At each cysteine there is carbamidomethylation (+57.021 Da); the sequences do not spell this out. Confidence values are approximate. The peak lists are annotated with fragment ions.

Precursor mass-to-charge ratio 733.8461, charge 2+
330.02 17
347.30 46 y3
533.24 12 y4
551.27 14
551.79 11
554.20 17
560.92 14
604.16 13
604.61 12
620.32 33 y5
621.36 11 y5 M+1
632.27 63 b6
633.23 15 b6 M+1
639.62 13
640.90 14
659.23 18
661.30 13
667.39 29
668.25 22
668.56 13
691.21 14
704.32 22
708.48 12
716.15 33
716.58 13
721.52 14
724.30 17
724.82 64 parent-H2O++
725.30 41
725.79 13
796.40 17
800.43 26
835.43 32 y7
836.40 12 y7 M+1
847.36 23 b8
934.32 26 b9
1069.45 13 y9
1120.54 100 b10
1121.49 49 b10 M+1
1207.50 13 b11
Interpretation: APTQSFSQSWSQI [99%]
Mods: none | Calculated mass: 1465.6838 Da | Matched intensity: 54% | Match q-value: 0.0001 | From protein: Solute carrier family 40 protein (AB1Y20_020109, A0AB34JWM5)

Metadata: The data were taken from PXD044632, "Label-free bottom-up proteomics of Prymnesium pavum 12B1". Sample from Prymnesium parvum. Conditions of this sample: strain: 12B1; material: lyophilized cell pellet; extract: tryptic peptides (urea/SDS lysate). The proteins underwent trypsin digestion. Instrument: Orbitrap Fusion (fragmentation by CID). Fragments were measured at unit resolution, so match them within 0.5 m/z.